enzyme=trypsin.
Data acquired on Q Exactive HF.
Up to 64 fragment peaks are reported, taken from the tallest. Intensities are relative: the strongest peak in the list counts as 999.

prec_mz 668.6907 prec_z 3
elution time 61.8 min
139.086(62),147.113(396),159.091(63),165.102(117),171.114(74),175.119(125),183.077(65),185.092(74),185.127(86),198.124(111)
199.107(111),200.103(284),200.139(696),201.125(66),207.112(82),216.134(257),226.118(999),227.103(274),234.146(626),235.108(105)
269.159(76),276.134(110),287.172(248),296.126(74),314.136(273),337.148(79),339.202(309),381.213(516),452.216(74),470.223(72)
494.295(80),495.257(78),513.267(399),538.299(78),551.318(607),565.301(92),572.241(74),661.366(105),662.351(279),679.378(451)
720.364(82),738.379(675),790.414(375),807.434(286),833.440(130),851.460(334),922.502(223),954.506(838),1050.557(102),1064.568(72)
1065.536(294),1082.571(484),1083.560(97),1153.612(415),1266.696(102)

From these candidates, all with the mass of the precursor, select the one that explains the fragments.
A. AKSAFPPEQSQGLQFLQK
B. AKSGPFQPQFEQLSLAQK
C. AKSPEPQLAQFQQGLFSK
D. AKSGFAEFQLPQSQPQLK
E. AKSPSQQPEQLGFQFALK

AKSPEPQLAQFQQGLFSK, labeled C.

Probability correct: 99%
Peak assignments:
147.113 y1
171.114 int(GL)
185.092 int(SP)
185.127 int(LA)
198.124 int(PQ-CO)
199.107 int(PE-CO)
200.103 int(AQ)
200.139 b2
207.112 int(FS-CO)
216.134 y2-H2O
226.118 int(PQ)
227.103 int(PE)
234.146 y2
235.108 int(FS)
269.159 b3-H2O
276.134 int(QF)
287.172 b3
296.126 int(SPE-H2O)
314.136 int(SPE)
339.202 int(PQL)
381.213 y3
452.216 int(PEPQ)
494.295 y4
495.257 b5-H2O
513.267 b5
538.299 int(PQLAQ)
551.318 y5
565.301 int(PEPQL)
661.366 y6-H2O
662.351 y6-NH3
679.378 y6
720.364 b7-H2O
738.379 b7
790.414 y7-NH3
807.434 y7
851.460 b8
922.502 b9
954.506 y8
1050.557 b10
1065.536 y9-NH3
1082.571 y9
1153.612 y10
1266.696 y11